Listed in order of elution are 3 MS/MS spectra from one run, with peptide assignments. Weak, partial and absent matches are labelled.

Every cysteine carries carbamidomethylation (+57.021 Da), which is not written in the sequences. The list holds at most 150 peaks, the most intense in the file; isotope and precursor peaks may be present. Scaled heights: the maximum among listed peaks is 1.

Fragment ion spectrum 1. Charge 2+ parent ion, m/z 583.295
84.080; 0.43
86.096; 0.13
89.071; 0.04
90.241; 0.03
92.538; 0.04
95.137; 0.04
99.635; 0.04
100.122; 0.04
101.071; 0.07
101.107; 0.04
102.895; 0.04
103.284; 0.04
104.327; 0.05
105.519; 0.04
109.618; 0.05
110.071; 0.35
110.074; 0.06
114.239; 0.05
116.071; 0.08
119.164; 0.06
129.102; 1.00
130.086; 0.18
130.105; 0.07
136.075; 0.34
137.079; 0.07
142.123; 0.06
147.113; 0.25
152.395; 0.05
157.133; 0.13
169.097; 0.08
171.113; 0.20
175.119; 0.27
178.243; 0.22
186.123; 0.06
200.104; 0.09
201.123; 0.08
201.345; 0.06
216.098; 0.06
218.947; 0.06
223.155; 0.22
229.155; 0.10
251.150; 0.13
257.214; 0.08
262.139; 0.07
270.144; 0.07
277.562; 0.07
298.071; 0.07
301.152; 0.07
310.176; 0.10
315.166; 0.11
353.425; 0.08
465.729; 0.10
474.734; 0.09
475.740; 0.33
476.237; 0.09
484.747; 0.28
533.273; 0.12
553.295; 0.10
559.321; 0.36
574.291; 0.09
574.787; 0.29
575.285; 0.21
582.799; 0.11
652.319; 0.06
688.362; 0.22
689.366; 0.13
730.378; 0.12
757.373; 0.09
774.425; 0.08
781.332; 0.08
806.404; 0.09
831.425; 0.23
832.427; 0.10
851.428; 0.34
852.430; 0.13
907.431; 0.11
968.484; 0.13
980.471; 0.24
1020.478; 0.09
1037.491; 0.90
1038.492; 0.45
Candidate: KGEYEGLAE[Methyl]R
Probability correct: 90%
Molecular formula: C50H80N14O18
Calculated monoisotopic mass: 1164.5775 Da
Explained intensity: 42%
Marked peaks: 175.119 [y1] | 559.321 [y5] | 688.362 [y6] | 851.428 [y7] | 980.471 [y8] | 1037.491 [y9] | 186.123 [b2] | 315.166 [b3] | 301.152 [y2-17] | 169.097 [b2-17] | 101.107 [a1] | 574.291 [prec-18(2+)] | 574.787 [prec-17(2+)] | 84.080 [imm K-17] | 86.096 [imm L/I] | 136.075 [imm Y] | 137.079 [imm Y+i] | 575.285 [prec-17(2+)+i] | 689.366 [y6+i] | 852.430 [y7+i] | 1038.492 [y9+i]

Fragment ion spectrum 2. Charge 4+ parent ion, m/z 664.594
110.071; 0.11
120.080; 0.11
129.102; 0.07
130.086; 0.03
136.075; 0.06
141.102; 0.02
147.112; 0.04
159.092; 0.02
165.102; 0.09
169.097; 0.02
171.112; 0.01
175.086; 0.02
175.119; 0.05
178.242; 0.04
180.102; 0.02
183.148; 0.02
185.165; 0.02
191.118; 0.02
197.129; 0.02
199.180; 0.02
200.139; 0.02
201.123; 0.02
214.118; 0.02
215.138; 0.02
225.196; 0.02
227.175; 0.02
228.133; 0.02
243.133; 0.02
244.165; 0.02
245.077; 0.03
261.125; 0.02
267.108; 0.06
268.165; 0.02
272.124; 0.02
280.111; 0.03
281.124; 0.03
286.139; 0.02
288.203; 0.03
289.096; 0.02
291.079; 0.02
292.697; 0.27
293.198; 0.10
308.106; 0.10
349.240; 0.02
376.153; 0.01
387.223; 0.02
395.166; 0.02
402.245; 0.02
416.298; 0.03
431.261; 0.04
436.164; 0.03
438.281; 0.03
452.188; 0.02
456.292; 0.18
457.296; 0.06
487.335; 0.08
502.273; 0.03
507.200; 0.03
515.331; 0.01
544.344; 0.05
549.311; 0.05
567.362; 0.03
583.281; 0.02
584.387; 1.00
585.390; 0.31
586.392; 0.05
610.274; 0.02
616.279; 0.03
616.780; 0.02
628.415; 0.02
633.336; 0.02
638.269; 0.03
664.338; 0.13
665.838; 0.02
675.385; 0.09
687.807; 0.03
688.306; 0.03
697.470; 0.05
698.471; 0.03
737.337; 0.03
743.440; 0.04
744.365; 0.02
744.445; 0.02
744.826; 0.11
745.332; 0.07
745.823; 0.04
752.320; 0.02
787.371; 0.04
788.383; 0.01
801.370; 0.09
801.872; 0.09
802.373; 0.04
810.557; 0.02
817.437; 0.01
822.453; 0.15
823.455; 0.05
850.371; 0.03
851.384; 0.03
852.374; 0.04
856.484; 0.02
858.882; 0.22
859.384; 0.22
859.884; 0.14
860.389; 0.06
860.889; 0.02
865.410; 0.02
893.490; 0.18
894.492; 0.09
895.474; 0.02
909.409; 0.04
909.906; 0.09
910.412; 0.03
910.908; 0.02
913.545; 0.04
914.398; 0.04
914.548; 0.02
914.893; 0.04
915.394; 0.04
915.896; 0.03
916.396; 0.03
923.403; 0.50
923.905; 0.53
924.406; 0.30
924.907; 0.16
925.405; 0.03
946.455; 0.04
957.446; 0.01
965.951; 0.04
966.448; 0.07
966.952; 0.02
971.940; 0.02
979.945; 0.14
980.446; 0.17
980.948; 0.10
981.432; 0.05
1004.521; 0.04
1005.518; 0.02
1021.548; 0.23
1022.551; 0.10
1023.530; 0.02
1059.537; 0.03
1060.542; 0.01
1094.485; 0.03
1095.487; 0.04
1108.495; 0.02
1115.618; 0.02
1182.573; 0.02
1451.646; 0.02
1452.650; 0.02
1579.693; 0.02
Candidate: HEQGWVDELHE[Methyl]NLDELIPAIRK
Probability correct: 80%
Alternative assignments: HEQGWVDE[Methyl]LHENLDELIPAIRK (10%)
Localization is not certain.
Marked peaks, taking the likeliest candidate: 147.112 [y1] | 416.298 [y3] | 487.335 [y4] | 584.387 [y5] | 292.697 [y5(2+)] | 697.470 [y6] | 349.240 [y6(2+)] | 810.557 [y7] | 267.108 [b2] | 395.166 [b3] | 452.188 [b4] | 638.269 [b5] | 737.337 [b6] | 1094.485 [b9] | 616.279 [b10(2+)] | 687.807 [b11(2+)] | 744.826 [b12(2+)] | 801.370 [b13(2+)] | 858.882 [b14(2+)] | 923.403 [b15(2+)] | 979.945 [b16(2+)] | 129.102 [y1-18] | 130.086 [y1-17] | 200.139 [y3-17(2+)] | 567.362 [y5-17] | 893.490 [y15-18(2+)] | 850.371 [b14-17(2+)] | 914.398 [b15-18(2+)] | 914.893 [b15-17(2+)] | 610.274 [a5] | 141.102 [int. PA-28] | 169.097 [int. PA] | 199.180 [int. LI-28] | 215.138 [int. EL-28] | 227.175 [int. LI] | 228.133 [int. NL] | 243.133 [int. EL] | 245.077 [int. DE] | 281.124 [int. HE[Methyl]] | 438.281 [int. PAIR] | 110.071 [imm H] | 159.092 [imm W] | 293.198 [y5(2+)+i] | 585.390 [y5+i] | 586.392 [y5+2i] | 616.780 [b10(2+)+i] | 688.306 [b11(2+)+i] | 698.471 [y6+i] | 745.332 [b12(2+)+i] | 801.872 [b13(2+)+i] | 802.373 [b13(2+)+2i] | 859.384 [b14(2+)+i] | 859.884 [b14(2+)+2i] | 860.389 [b14(2+)+3i] | 915.394 [b15-17(2+)+i] | 915.896 [b15-17(2+)+2i] | 916.396 [b15-17(2+)+3i] | 923.905 [b15(2+)+i] | 924.406 [b15(2+)+2i] | 924.907 [b15(2+)+3i] | 980.446 [b16(2+)+i] | 980.948 [b16(2+)+2i] | 1095.487 [b9+i]

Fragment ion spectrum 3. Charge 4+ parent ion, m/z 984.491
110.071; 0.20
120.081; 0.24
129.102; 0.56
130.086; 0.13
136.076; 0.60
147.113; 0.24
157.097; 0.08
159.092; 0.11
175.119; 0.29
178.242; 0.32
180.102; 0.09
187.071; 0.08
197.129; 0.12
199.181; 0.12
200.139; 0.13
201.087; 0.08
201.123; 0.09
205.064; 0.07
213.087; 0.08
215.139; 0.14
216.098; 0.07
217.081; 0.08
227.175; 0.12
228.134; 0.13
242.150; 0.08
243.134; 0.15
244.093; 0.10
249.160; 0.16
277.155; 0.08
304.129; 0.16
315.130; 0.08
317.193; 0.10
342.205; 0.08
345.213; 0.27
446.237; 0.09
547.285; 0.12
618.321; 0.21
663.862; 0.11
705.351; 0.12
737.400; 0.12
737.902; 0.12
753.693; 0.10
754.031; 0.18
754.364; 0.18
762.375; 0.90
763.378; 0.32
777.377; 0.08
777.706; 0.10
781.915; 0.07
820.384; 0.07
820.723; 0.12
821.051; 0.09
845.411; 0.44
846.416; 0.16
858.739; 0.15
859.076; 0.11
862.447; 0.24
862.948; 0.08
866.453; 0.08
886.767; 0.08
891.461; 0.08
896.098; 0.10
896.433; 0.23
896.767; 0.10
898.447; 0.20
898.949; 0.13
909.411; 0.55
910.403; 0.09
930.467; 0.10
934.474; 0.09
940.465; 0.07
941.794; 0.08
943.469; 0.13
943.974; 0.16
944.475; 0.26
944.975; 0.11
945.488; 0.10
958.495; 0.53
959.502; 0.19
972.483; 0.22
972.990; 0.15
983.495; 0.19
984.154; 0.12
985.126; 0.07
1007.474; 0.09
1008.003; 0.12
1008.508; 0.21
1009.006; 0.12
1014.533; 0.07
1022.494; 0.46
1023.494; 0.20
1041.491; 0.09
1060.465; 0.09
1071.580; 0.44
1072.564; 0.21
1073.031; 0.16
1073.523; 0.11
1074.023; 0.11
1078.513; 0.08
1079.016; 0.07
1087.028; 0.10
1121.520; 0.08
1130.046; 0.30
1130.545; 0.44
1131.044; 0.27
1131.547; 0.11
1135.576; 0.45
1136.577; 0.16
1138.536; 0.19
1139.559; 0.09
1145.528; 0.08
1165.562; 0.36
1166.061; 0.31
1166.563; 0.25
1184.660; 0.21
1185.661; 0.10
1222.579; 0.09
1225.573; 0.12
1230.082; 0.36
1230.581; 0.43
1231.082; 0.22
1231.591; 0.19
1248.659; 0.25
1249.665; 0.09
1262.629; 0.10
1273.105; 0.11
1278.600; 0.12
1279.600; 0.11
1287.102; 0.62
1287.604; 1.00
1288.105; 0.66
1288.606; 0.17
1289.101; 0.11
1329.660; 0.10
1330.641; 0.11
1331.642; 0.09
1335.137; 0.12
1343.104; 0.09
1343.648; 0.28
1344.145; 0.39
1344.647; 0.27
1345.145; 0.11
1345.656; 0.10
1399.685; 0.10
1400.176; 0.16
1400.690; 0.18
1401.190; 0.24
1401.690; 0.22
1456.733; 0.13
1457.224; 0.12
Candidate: IKDITGREYHLFSYYGAEDAENIIILM[Oxidation]GSATEAAR with an M+1 precursor
Probability correct: 98%
Molecular formula: C174H269N45O57S
Calculated monoisotopic mass: 3932.9255 Da
Explained intensity: 69%
Marked peaks: 175.119 [y1] | 317.193 [y3] | 446.237 [y4] | 547.285 [y5] | 618.321 [y6] | 705.351 [y7] | 762.375 [y8] | 909.411 [y9] | 1022.494 [y10] | 1135.576 [y11] | 1248.659 [y12] | 663.862 [b11(2+)] | 737.400 [b12(2+)] | 862.447 [b14(2+)] | 972.483 [b16(2+)] | 1008.003 [b17(2+)] | 1130.046 [b19(2+)] | 753.693 [b19(3+)] | 1165.562 [b20(2+)] | 777.377 [b20(3+)] | 1230.082 [b21(2+)] | 820.384 [b21(3+)] | 1287.102 [b22(2+)] | 1343.648 [b23(2+)] | 896.098 [b23(3+)] | 1456.733 [b25(2+)] | 845.411 [y9-64] | 958.495 [y10-64] | 1071.580 [y11-64] | 1184.660 [y12-64] | 1222.579 [y23-17(2+)] | 1121.520 [b19-17(2+)] | 1278.600 [b22-17(2+)] | 1335.137 [b23-17(2+)] | 187.071 [int. DA] | 197.129 [int. IT-18] | 199.181 [int. II-28] | 200.139 [int. NI-28] | 201.087 [int. AE] | 205.064 [int. M[Oxidation]G] | 215.139 [int. IT] | 216.098 [int. GSA] | 227.175 [int. II] | 228.134 [int. NI] | 244.093 [int. EN] | 315.130 [int. AEN] | 110.071 [imm H] | 120.081 [imm F] | 136.076 [imm Y] | 737.902 [b12(2+)+i] | 754.031 [b19(3+)+i] | 754.364 [b19(3+)+2i] | 763.378 [y8+i] | 777.706 [b20(3+)+i] | 820.723 [b21(3+)+i] | 821.051 [b21(3+)+2i] | 846.416 [y9-64+i] | 862.948 [b14(2+)+i] | 896.433 [b23(3+)+i] | 896.767 [b23(3+)+2i] | 959.502 [y10-64+i] | 972.990 [b16(2+)+i] | 1008.508 [b17(2+)+i] | 1009.006 [b17(2+)+2i] | 1023.494 [y10+i] | 1130.545 [b19(2+)+i] | 1131.044 [b19(2+)+2i] | 1131.547 [b19(2+)+3i] | 1136.577 [y11+i] | 1166.061 [b20(2+)+i] | 1166.563 [b20(2+)+2i] | 1185.661 [y12-64+i] | 1230.581 [b21(2+)+i] | 1231.082 [b21(2+)+2i] | 1231.591 [b21(2+)+3i] | 1249.665 [y12+i] | 1287.604 [b22(2+)+i] | 1288.105 [b22(2+)+2i] | 1288.606 [b22(2+)+3i] | 1344.145 [b23(2+)+i] | 1344.647 [b23(2+)+2i] | 1345.145 [b23(2+)+3i] | 1457.224 [b25(2+)+i]

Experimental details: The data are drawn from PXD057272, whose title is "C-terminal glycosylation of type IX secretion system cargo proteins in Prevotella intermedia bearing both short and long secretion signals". Organism of origin: Prevotella intermedia ATCC 25611 = DSM 20706. Sample conditions: strain: ATCC 25611; medium: brain-heart infusion and tryptic soy broth with hemin, vitamin K and cysteine; time: 24 h growth. Proteins were cut into peptides with trypsin. Instrument for these spectra: Orbitrap Fusion Lumos.